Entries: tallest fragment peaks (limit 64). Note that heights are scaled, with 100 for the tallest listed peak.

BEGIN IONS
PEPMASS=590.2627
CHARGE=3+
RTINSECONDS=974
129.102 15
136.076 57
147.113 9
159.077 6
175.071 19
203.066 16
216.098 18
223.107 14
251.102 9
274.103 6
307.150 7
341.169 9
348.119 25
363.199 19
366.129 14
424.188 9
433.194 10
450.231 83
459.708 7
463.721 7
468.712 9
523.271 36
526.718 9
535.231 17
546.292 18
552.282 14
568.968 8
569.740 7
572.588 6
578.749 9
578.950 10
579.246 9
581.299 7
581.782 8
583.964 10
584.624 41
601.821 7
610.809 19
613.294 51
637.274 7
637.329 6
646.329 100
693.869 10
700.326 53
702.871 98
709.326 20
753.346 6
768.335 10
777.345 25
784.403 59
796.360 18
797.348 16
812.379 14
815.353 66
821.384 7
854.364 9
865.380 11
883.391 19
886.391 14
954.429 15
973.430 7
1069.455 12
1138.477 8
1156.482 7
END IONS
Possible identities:
- SQSRSYSSADSYSSTR: high
PTMs: none | Formula: C70H109N23O31 | Monoisotopic mass: 1767.7660 Da | Precursor error: +0.2 ppm | Cleavages seen: 9 of 15 | Stretches of unproven order: S1-Q2, S3-Y6, S14-R16
Peak identities: 450.231 (y_4), 815.353 (y_7), 136.076 (Imm-Y), 700.326 (y_6), 613.294 (y_5), 348.119 (int. DSY-H2O), 777.345 (y_14++), 709.326 (b_6), 363.199 (y_3), 883.391 (b_8), 175.071 (int. SS), 796.360 (b_7), 216.098 (b_2), 535.231 (b_10++), 203.066 (int. DS), 797.348 (y_7-H2O), 954.429 (b_9), 366.129 (int. DSY), 223.107 (int. SY-CO), 886.391 (y_8), 1069.455 (b_10), 865.380 (b_8-H2O), 433.194 (b_8-H2O++), 768.335 (y_14-H2O++), 468.712 (b_9-H2O++), 251.102 (int. SY), 579.246 (b_11++ iso1), 578.749 (b_11++), 526.718 (b_10-NH3++), 1138.477 (b_11-H2O), 1156.482 (b_11), 973.430 (y_9), 569.740 (b_11-H2O++), 307.150 (y_5++), 159.077 (int. SA), 274.103 (int. SAD)

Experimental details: Sample details: run type: standard. Ion dissociation was performed by HCD. The peptides are synthetic standards.